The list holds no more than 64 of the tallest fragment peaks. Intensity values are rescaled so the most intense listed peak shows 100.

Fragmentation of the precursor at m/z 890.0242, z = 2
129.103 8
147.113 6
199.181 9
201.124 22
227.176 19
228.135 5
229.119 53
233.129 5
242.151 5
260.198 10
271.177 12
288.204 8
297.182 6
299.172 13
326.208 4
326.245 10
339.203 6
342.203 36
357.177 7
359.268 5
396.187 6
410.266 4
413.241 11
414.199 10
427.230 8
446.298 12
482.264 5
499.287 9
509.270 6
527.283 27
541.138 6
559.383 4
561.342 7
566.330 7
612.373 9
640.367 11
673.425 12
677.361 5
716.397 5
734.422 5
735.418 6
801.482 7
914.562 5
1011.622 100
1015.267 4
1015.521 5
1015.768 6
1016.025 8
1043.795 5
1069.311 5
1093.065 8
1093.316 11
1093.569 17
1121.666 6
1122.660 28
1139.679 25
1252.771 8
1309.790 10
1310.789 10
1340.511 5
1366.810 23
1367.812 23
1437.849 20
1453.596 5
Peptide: DLIAGGIQPLQNLSVLK
Match probability: 0.99
Modifications: none | Calculated mass: 1778.0302 Da | Mass error: +2.1 ppm | Source protein: Maleylacetoacetate isomerase (GSTZ1, O43708) | Organism: Homo sapiens | Precursor neutral mass: 1778.034 Da | Order not fixed by the main ion series: D1-L2
Ions assigned:
129.103,y1-H2O+
147.113,y1+
199.181,internal LI-CO
201.124,a2+
227.176,internal LI
228.135,internal NL
229.119,b2+
242.151,internal IQ
260.198,y2+
299.172,internal GIQ
339.203,internal IQP
342.203,b3+
359.268,y3+
413.241,b4+
446.298,y4+
499.287,a6+
509.270,b6-H2O+
527.283,b6+
559.383,y5+
561.342,y10-H2O++
566.330,internal PLQNL
612.373,a7+
640.367,b7+
673.425,y6+
801.482,y7+
914.562,y8+
1011.622,y9+
1121.666,y10-H2O+
1122.660,y10-NH3+
1139.679,y10+
1252.771,y11+
1309.790,y12+
1310.789,y12+ isotope
1366.810,y13+
1367.812,y13+ isotope
1437.849,y14+

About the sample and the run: Biological source: Homo sapiens. Peptide fragmentation: HCD.